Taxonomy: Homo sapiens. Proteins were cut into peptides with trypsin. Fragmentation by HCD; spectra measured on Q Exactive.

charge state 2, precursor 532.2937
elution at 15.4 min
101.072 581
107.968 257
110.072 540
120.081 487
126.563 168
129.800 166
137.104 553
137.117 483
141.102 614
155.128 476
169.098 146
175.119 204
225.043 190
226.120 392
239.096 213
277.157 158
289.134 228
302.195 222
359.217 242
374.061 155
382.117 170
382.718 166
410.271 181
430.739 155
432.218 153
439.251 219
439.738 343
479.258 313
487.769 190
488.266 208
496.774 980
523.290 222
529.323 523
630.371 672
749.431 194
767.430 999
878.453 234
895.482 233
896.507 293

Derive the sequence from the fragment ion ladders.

The neutral mass is 1062.573 Da for the 2+ precursor at m/z 532.2937.

The y-ion series, read from the C-terminus, with a start of 19.018 (water plus a proton):
y1 155.128: +136.110 = K(+8.01)
y2 302.195: +147.067 = F
y3 359.217: +57.022 = G
y5 529.323: +170.106 = a gap consistent with A + V, or G + L/I
y6 630.371: +101.048 = T
y7 767.430: +137.059 = H
y8 895.482: +128.052 = Q
Subtracting the last y ion from MH+: 168.10 = a gap consistent with A + P

Together the steps give [168.10 Da]QHT[170.106 Da]GFK(+8), with each open stretch written as its mass.

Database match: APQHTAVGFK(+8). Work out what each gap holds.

168.10 Da is AP, whose residues add up to 168.090.
170.106 Da is AV, whose residues add up to 170.106.
Total: 1062.570 Da calculated, 1062.573 Da from the precursor.

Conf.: 0.99
Assigned peaks: 101.072 (immonium Q); 110.072 (immonium H); 120.081 (immonium F); 137.117 (y1-H2O); 141.102 (a2); 155.128 (y1); 169.098 (b2); 226.120 (internal-PQ); 302.195 (y2); 359.217 (y3); 439.738 (y8-NH3++); 487.769 (y9-H2O++); 488.266 (y9-NH3++); 496.774 (y9++); 523.290 (parent-H2O++); 529.323 (y5); 630.371 (y6); 767.430 (y7); 878.453 (y8-NH3); 895.482 (y8)